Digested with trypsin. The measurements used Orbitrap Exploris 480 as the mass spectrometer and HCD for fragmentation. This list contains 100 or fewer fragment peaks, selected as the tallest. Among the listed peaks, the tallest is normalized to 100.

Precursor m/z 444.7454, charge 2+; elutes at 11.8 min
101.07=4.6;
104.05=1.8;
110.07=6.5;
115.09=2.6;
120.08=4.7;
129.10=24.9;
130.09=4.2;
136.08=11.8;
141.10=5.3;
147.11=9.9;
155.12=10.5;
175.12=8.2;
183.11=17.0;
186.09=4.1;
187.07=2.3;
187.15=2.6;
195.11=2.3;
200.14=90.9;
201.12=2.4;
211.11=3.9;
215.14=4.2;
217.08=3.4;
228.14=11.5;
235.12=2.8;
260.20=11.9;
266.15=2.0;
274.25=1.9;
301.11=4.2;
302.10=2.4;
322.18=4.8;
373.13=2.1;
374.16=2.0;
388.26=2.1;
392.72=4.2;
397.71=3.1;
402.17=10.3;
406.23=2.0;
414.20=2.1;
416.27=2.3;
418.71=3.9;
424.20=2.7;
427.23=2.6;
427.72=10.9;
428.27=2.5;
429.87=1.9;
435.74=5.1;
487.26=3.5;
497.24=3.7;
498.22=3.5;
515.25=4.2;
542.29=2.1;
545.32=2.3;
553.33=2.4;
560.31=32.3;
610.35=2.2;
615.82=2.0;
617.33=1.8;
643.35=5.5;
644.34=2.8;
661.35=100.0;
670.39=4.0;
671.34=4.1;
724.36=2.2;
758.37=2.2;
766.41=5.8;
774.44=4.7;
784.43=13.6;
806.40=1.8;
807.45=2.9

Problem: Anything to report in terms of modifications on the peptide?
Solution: None.

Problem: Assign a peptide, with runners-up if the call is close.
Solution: NLTDGQLK [99%]

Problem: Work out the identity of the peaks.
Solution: 147.11 -> y_1, 260.20 -> y_2, 388.26 -> y_3, 560.31 -> y_5, 661.35 -> y_6, 774.44 -> y_7, 228.14 -> b_2, 129.10 -> y_1-18, 130.09 -> y_1-17, 643.35 -> y_6-18, 322.18 -> y_6-18(2+), 211.11 -> b_2-17, 724.36 -> b_7-18, 200.14 -> a_2, 435.74 -> prec-18(2+), 186.09 -> internal GQ, 187.15 -> internal LT-28, 215.14 -> internal LT, 217.08 -> internal TD, 301.11 -> internal DGQ, 402.17 -> internal TDGQ, 414.20 -> internal DGQL, 101.07 -> immonium Q

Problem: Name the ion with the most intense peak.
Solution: The peak at m/z 661.35 belongs to y_6, i.e. the last 6 residues (TDGQLK), charge 1+.

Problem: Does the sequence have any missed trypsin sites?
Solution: It has none.

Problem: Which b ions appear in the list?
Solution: b2.

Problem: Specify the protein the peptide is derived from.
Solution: Dipeptidase 2 (DEACI_0363, A0A8S0W4K6), residues 208 to 215.